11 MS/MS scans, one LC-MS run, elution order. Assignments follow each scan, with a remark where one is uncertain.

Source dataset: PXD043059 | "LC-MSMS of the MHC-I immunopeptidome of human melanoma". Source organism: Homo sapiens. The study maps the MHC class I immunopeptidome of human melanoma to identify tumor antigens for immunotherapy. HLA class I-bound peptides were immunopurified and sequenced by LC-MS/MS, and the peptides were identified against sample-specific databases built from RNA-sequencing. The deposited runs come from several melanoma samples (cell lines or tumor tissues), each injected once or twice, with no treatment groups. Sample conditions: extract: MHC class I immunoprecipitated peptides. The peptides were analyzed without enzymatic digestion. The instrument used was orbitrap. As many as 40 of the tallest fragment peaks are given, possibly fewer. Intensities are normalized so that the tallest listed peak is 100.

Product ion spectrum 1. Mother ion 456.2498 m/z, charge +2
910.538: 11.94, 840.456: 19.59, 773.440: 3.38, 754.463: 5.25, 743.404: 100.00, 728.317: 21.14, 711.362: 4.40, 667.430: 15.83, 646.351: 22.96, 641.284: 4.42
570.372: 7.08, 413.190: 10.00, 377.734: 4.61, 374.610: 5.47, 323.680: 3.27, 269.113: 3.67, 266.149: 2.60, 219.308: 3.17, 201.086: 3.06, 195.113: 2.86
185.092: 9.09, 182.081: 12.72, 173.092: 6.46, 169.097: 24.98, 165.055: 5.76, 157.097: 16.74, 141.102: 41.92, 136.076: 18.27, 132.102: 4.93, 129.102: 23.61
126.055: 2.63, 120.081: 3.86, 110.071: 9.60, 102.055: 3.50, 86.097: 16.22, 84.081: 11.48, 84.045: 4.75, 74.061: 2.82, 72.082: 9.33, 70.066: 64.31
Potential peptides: unassigned

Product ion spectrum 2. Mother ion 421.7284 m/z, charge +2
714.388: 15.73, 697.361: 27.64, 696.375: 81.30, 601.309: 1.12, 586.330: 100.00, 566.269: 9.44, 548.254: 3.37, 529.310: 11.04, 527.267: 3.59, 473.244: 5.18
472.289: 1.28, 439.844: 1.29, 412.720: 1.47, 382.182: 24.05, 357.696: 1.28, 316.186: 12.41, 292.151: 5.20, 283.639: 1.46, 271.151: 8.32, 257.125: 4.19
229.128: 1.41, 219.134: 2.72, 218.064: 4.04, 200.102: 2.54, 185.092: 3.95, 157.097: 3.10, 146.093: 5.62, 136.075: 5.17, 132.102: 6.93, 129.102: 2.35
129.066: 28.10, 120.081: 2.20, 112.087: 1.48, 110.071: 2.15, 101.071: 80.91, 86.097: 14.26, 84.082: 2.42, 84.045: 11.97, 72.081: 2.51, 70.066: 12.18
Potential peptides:
  GAQGGRPSL | firm
Backbone bonds with an ion: 7 of 8
Identified fragments:
714.388: 15.73 <y7>, 697.361: 27.64 <y7-NH3>, 696.375: 81.30 <y7-H2O>, 601.309: 1.12 <?>, 586.330: 100.00 <y6>, 566.269: 9.44 <?>, 548.254: 3.37 <?>, 529.310: 11.04 <y5>, 527.267: 3.59 <b6>, 473.244: 5.18 <?>
472.289: 1.28 <y4>, 439.844: 1.29 <?>, 412.720: 1.47 <p-H2O²⁺>, 382.182: 24.05 <?>, 357.696: 1.28 <y7²⁺>, 316.186: 12.41 <y3>, 292.151: 5.20 <?>, 283.639: 1.46 <?>, 271.151: 8.32 <internal GGR>, 257.125: 4.19 <b3>
229.128: 1.41 <a3>, 219.134: 2.72 <y2>, 218.064: 4.04 <?>, 200.102: 2.54 <internal AQ>, 185.092: 3.95 <internal PS>, 157.097: 3.10 <internal PS-CO>, 146.093: 5.62 <?>, 136.075: 5.17 <?>, 132.102: 6.93 <y1>, 129.102: 2.35 <?>
129.066: 28.10 <b2>, 120.081: 2.20 <?>, 112.087: 1.48 <immonium R-NH3>, 110.071: 2.15 <?>, 101.071: 80.91 <a2>, 86.097: 14.26 <immonium L/I>, 84.082: 2.42 <?>, 84.045: 11.97 <immonium Q-NH3>, 72.081: 2.51 <?>, 70.066: 12.18 <immonium P>

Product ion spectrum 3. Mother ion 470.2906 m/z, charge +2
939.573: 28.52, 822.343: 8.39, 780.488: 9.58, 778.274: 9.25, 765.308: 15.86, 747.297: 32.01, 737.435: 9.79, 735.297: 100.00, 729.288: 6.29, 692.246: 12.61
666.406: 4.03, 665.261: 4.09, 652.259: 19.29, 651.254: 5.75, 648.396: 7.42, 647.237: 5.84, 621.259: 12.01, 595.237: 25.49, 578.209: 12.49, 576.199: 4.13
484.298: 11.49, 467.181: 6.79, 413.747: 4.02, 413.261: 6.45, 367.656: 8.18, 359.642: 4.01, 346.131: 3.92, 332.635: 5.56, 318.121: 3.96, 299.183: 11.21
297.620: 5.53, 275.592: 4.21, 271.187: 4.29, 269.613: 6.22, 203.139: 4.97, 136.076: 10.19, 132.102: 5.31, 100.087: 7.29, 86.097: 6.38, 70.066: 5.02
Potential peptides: unidentified

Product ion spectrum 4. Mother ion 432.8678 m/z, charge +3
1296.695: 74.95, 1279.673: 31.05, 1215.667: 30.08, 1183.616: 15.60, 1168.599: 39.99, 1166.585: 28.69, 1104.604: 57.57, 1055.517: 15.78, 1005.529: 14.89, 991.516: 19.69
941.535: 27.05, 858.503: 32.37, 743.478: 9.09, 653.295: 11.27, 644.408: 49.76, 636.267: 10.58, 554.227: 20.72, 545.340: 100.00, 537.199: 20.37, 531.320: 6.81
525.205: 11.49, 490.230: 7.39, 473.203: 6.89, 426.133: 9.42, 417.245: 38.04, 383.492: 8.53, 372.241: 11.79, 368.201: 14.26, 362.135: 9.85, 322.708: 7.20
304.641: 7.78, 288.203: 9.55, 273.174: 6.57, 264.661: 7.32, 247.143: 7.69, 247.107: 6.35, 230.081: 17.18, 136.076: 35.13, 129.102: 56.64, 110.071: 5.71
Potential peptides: none found
Seems to contain ions of: KYM[Oxidation]DVVKERI, 3+, precursor 432.90. Ions: y2 288.203, y3 417.245, y4 545.340, b4 554.227, y5 644.408, b5 653.295, y6 743.478, y7 858.503, y9 1168.599

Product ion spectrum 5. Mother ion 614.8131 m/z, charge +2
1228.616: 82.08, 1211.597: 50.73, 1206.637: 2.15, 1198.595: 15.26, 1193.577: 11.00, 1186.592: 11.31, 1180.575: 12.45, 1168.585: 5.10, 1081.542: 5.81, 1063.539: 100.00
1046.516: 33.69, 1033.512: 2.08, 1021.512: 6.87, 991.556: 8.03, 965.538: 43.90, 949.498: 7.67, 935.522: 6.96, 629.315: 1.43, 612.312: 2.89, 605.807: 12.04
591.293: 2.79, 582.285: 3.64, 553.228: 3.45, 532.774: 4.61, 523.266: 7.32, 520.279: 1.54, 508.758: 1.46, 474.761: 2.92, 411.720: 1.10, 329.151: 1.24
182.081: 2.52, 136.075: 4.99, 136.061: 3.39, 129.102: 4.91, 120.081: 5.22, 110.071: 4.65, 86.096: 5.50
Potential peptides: unidentified

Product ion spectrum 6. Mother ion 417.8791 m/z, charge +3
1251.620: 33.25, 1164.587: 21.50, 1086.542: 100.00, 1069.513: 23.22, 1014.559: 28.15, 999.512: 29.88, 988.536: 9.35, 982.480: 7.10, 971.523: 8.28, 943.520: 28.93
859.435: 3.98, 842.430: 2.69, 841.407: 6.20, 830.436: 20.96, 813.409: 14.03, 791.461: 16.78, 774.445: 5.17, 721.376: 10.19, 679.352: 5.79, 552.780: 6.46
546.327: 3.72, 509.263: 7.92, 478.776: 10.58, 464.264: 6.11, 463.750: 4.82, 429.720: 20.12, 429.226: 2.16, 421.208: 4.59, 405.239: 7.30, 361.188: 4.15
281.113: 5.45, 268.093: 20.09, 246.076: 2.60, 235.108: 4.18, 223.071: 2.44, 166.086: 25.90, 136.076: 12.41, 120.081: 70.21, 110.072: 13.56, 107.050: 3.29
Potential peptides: no peptide assigned

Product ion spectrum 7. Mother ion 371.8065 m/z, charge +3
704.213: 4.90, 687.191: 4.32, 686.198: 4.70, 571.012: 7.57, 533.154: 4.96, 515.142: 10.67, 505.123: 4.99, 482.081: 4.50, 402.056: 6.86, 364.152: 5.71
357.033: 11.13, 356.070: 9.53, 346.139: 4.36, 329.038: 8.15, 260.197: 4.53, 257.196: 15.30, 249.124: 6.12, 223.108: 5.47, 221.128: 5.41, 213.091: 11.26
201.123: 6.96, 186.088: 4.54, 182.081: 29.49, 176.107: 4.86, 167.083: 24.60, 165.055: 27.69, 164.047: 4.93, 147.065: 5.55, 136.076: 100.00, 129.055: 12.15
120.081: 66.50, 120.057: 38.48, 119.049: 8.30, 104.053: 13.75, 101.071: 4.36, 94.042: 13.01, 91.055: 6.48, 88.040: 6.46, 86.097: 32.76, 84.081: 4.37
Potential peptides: unidentified

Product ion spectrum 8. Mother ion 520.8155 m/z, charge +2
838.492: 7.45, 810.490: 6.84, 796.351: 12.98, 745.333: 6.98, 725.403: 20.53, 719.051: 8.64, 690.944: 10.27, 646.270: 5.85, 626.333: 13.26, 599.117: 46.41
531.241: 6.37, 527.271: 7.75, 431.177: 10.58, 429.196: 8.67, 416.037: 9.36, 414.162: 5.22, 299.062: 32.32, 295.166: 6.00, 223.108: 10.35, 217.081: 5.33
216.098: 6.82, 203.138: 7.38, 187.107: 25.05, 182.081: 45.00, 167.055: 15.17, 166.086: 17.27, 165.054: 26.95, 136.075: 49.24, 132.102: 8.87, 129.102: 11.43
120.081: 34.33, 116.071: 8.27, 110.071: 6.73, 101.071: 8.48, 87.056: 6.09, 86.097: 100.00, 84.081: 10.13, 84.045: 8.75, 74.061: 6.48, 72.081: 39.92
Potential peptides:
  NQRQVVIAL | fair
Identified fragments:
838.492: 7.45 <b7>, 810.490: 6.84 <a7>, 796.351: 12.98 <?>, 745.333: 6.98 <?>, 725.403: 20.53 <b6>, 719.051: 8.64 <?>, 690.944: 10.27 <?>, 646.270: 5.85 <?>, 626.333: 13.26 <b5>, 599.117: 46.41 <?>
531.241: 6.37 <?>, 527.271: 7.75 <b4>, 431.177: 10.58 <?>, 429.196: 8.67 <?>, 416.037: 9.36 <?>, 414.162: 5.22 <?>, 299.062: 32.32 <?>, 295.166: 6.00 <?>, 223.108: 10.35 <?>, 217.081: 5.33 <?>
216.098: 6.82 <?>, 203.138: 7.38 <y2>, 187.107: 25.05 <?>, 182.081: 45.00 <?>, 167.055: 15.17 <?>, 166.086: 17.27 <?>, 165.054: 26.95 <?>, 136.075: 49.24 <?>, 132.102: 8.87 <y1>, 129.102: 11.43 <?>
120.081: 34.33 <?>, 116.071: 8.27 <?>, 110.071: 6.73 <?>, 101.071: 8.48 <immonium Q>, 87.056: 6.09 <a1>, 86.097: 100.00 <immonium L/I>, 84.081: 10.13 <?>, 84.045: 8.75 <immonium Q-NH3>, 74.061: 6.48 <?>, 72.081: 39.92 <immonium V>

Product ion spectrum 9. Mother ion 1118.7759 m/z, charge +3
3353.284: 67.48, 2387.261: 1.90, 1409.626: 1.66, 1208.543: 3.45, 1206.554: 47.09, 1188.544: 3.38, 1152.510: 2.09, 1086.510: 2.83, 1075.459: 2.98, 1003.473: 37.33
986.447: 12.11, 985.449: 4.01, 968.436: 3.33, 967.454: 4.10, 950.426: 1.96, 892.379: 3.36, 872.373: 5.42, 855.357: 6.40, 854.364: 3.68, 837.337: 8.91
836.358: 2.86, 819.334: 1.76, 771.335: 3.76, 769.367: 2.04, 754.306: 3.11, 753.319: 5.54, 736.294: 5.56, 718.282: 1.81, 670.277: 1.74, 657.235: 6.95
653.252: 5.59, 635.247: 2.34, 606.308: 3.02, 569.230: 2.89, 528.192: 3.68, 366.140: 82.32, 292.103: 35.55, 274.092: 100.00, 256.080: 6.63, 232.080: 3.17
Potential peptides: unknown

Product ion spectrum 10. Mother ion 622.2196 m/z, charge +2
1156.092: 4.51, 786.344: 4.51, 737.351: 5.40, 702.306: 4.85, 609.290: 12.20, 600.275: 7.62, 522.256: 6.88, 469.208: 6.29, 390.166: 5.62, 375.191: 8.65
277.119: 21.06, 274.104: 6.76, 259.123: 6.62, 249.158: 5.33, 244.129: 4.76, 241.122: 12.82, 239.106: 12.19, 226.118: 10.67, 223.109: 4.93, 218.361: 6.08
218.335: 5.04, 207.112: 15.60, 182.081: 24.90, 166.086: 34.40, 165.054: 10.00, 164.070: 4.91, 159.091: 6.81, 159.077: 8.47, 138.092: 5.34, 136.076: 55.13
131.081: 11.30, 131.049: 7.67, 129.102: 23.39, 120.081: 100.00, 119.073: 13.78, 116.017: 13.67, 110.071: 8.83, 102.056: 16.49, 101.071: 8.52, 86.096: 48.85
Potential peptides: no peptide assigned

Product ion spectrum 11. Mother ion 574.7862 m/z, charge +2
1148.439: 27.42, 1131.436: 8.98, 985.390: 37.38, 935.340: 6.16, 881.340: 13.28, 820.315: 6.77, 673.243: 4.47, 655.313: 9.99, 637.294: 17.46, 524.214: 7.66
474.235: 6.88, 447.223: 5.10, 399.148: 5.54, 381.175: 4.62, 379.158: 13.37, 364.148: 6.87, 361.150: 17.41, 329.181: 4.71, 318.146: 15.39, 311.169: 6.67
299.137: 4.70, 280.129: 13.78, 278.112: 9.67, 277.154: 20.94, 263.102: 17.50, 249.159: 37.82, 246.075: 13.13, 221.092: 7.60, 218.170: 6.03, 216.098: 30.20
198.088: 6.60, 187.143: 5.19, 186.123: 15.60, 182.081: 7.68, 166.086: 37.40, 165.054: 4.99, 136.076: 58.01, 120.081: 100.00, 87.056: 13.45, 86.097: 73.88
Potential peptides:
  LYYNTITNF | good
Backbone bonds with an ion: 5 of 8
Identified fragments:
1148.439: 27.42 <?>, 1131.436: 8.98 <?>, 985.390: 37.38 <?>, 935.340: 6.16 <?>, 881.340: 13.28 <?>, 820.315: 6.77 <?>, 673.243: 4.47 <?>, 655.313: 9.99 <b5>, 637.294: 17.46 <b5-H2O>, 524.214: 7.66 <?>
474.235: 6.88 <?>, 447.223: 5.10 <?>, 399.148: 5.54 <?>, 381.175: 4.62 <y3>, 379.158: 13.37 <internal YNT>, 364.148: 6.87 <y3-NH3>, 361.150: 17.41 <internal YNT-H2O>, 329.181: 4.71 <internal NTI>, 318.146: 15.39 <?>, 311.169: 6.67 <internal NTI-H2O>
299.137: 4.70 <?>, 280.129: 13.78 <y2>, 278.112: 9.67 <internal YN>, 277.154: 20.94 <b2>, 263.102: 17.50 <y2-NH3>, 249.159: 37.82 <a2>, 246.075: 13.13 <?>, 221.092: 7.60 <?>, 218.170: 6.03 <?>, 216.098: 30.20 <internal NT>
198.088: 6.60 <internal NT-H2O>, 187.143: 5.19 <?>, 186.123: 15.60 <?>, 182.081: 7.68 <?>, 166.086: 37.40 <y1>, 165.054: 4.99 <?>, 136.076: 58.01 <immonium Y>, 120.081: 100.00 <immonium F>, 87.056: 13.45 <immonium N>, 86.097: 73.88 <immonium L/I>